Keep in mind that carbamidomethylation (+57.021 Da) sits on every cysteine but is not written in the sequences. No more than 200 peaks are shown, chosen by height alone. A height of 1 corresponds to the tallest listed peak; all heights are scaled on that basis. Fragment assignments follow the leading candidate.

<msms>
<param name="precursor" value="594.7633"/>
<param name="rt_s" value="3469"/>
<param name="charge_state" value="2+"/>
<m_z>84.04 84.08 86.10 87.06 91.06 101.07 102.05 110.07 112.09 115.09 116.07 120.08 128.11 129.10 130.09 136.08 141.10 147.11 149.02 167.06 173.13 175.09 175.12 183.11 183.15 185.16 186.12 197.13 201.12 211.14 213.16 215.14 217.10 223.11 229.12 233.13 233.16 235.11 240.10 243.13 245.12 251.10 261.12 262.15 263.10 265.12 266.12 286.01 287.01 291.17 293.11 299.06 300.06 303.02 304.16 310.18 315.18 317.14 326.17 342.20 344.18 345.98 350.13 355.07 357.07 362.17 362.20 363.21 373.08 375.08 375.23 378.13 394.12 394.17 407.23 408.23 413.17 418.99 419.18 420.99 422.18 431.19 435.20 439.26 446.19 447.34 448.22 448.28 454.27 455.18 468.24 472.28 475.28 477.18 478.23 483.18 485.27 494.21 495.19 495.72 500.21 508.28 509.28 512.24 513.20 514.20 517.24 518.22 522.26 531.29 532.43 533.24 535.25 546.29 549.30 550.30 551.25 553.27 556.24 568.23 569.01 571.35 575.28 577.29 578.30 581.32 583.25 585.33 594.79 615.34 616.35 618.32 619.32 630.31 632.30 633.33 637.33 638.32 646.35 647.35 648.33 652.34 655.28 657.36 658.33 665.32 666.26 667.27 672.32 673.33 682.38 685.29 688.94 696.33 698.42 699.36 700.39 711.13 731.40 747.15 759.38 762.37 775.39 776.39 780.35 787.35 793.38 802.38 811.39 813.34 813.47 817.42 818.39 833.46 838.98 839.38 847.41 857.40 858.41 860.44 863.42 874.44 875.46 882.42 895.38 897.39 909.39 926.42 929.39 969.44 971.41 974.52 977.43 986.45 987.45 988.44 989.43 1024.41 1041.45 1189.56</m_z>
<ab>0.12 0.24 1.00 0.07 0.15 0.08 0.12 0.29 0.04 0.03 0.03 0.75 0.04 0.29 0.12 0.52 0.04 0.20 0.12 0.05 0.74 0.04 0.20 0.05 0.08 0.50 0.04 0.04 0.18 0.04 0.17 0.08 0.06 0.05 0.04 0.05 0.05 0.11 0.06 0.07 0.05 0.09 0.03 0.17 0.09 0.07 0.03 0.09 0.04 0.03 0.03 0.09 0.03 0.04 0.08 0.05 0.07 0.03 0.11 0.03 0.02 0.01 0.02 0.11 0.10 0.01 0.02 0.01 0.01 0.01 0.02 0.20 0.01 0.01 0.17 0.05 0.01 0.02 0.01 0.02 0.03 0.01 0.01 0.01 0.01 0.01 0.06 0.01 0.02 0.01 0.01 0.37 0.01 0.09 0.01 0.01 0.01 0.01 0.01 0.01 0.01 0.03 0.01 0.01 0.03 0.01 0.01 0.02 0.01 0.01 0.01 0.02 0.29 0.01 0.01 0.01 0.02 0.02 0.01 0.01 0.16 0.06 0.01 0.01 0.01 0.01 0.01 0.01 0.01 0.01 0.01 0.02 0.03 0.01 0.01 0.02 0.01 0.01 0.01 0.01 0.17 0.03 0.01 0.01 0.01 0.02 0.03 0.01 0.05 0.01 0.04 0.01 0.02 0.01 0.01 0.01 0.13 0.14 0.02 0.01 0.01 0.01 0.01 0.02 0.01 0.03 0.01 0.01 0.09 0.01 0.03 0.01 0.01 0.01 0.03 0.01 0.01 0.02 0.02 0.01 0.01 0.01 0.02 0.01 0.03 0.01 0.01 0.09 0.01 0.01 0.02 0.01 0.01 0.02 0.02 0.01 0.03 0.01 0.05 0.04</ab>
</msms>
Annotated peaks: 175.12 [y(1) +R], 448.22 [y(4) +GES], 535.25 [y(5) +S], 648.33 [y(6) +I], 811.39 [y(7) +Y], 926.42 [y(8) +D], 1041.45 [y(9) +D], 263.10 [b(2) +FD], 378.13 [b(3) +D], 245.12 [y(2)-NH3], 431.19 [y(4)-NH3], 517.24 [y(5)-H2O], 518.22 [y(5)-NH3], 793.38 [y(7)-H2O], 909.39 [y(8)-NH3], 1024.41 [y(9)-NH3], 235.11 [a(2)], 350.13 [a(3)], 394.12 [DDY internal], 84.04 [E-H2O immonium], 86.10 [L/I immonium], 102.05 [E immonium], 112.09 [R-NH3 immonium], 120.08 [F immonium], 136.08 [Y immonium]
Best candidate: FDDYISGESR
ID confidence: 0.99
Theoretical neutral mass: 1187.5095 Da
Error: +2.2 ppm
Cleavages seen: 7 of 9
Order taken from the database: G7-S9

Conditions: Source organism: Schistosoma mansoni. Experimental condition: material: male posterior third (back end); time: adult, 45 days after mouse infection; sex: male. Proteins were digested with trypsin.